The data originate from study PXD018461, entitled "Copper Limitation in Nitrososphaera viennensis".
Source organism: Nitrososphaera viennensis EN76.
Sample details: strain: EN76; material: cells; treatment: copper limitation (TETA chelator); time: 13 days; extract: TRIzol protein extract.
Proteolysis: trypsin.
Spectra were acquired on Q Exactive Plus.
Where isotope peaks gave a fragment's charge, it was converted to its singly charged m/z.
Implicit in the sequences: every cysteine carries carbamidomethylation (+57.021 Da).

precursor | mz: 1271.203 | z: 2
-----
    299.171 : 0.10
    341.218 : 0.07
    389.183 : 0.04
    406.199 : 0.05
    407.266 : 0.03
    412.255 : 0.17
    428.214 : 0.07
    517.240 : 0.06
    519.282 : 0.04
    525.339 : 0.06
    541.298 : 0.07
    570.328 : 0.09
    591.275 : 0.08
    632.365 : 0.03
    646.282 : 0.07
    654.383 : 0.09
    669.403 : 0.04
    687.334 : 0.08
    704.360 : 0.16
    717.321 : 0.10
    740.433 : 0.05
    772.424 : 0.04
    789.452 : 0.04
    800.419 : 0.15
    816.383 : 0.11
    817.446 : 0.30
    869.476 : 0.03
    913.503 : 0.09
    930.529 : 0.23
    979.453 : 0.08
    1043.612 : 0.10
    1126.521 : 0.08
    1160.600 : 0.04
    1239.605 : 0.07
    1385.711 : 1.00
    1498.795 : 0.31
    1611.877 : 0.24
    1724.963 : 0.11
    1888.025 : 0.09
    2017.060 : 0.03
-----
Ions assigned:
- 407.266: y3 +FIK
- 570.328: y4 +Y
- 669.403: y5 +V
- 740.433: y6 +A
- 869.476: y7 +E
- 1160.600: y9 +YQ
- 1385.711: y11 +PQ
- 1498.795: y12 +I
- 1611.877: y13 +I
- 1724.963: y14 +I
- 1888.025: y15 +Y
- 2017.060: y16 +E
- 341.218: b3 +LIN
- 412.255: b4 +A
- 525.339: b5 +L
- 654.383: b6 +E
- 817.446: b7 +Y
- 930.529: b8 +I
- 1043.612: b9 +I
- 800.419: b7-NH3
- 913.503: b8-NH3
- 789.452: a7
- 299.171: internal INA
- 389.183: internal PQY
- 406.199: internal LEY
- 428.214: internal NALE
- 517.240: internal PQYQ
- 519.282: internal LEYI
- 646.282: internal PQYQE
- 717.321: internal PQYQEA
Call: LINALEYIIIPQYQEAVYFIK
Probability correct: 0.99
Chemical formula: C124H189N25O32 | Calculated monoisotopic mass: 2540.3930 Da | Neutral mass: 2540.391 Da | Residues whose order the peaks leave open: L1-N3, P11-Q12, Y13-Q14, F19-K21